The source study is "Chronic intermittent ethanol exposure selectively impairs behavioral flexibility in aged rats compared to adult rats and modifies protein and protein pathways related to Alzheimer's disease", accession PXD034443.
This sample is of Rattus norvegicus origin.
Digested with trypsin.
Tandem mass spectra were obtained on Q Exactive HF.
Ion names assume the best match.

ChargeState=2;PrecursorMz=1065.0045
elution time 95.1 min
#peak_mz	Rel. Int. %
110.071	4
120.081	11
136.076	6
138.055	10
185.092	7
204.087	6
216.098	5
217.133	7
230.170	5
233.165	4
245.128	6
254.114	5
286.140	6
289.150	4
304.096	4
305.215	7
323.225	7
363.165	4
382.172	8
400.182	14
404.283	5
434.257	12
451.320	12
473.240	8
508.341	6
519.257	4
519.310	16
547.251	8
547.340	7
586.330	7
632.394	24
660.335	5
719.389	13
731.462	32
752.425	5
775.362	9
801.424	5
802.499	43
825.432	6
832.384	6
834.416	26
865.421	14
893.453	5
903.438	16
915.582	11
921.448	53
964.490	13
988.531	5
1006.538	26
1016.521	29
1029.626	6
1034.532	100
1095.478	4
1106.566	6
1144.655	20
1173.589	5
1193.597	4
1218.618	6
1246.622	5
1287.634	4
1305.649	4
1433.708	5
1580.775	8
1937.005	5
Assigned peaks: 1095.48 y_10, 434.26 b_1, 547.34 b_2, 719.39 b_4, 834.42 b_5, 921.45 b_6, 1034.53 b_7, 1218.62 b_9, 1305.65 b_10, 1433.71 b_11, 1580.78 b_12, 304.10 y_3-NH3, 903.44 b_6-H2O, 1016.52 b_7-H2O, 1287.63 b_10-H2O, 893.45 a_6, 1006.54 a_7, 185.09 internal PS, 216.10 internal SQ, 286.14 internal LGD, 363.17 internal SQF, 400.18 internal PSSQ, 547.25 internal PSSQF, 660.34 internal PSSQFL, 120.08 immonium F, 305.22 intact tag
Proposed peptide: (+304.21)-ELGDDSLPSSQFLDGMN (very high)
Modified residues: a TMTpro tag on the N-terminus
Chemical formula: C84[13C]7H142N20[15N]2O34S
Cleavages seen: 10 of 16
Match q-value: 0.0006
Protein's organism: Rattus norvegicus
Order not fixed by the main ion series: G3-D4, P8-S9, L13-N17